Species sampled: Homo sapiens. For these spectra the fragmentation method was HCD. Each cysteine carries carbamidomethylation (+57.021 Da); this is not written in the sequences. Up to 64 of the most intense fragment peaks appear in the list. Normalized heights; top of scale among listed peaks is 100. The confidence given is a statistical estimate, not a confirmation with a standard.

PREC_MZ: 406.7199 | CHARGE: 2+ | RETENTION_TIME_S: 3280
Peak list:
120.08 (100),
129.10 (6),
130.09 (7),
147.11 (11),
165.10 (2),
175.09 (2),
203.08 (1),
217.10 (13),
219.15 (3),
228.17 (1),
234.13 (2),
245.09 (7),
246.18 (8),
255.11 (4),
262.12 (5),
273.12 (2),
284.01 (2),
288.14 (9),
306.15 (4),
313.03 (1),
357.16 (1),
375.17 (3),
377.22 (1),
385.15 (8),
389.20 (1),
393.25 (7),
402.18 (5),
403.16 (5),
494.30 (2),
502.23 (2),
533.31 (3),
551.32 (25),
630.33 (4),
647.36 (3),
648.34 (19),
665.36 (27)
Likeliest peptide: FNGTFVK
Chance of being right: 99%
Alternative assignments: n/a
PTMs: none; Chemical formula: C39H57N9O10; Precursor error: +3.0 ppm; Intensity explained: 85%; Protein match: Large ribosomal subunit protein uL30 (RPL7, P18124); Precursor neutral mass: 811.425 Da
Explained peaks: [(120.08, "immonium F"), (129.10, "y1-H2O+"), (130.09, "y1-NH3+"), (147.11, "y1+"), (228.17, "y2-H2O+"), (234.13, "a2+"), (245.09, "b2-NH3+"), (246.18, "y2+"), (255.11, "internal-NGT-H2O"), (262.12, "b2+"), (273.12, "internal-NGT"), (288.14, "internal-GTF-H2O"), (306.15, "internal-GTF"), (393.25, "y3+"), (402.18, "b4-H2O+"), (403.16, "b4-NH3+"), (494.30, "y4+"), (533.31, "y5-H2O+"), (551.32, "y5+"), (647.36, "y6-H2O+"), (648.34, "y6-NH3+"), (665.36, "y6+")]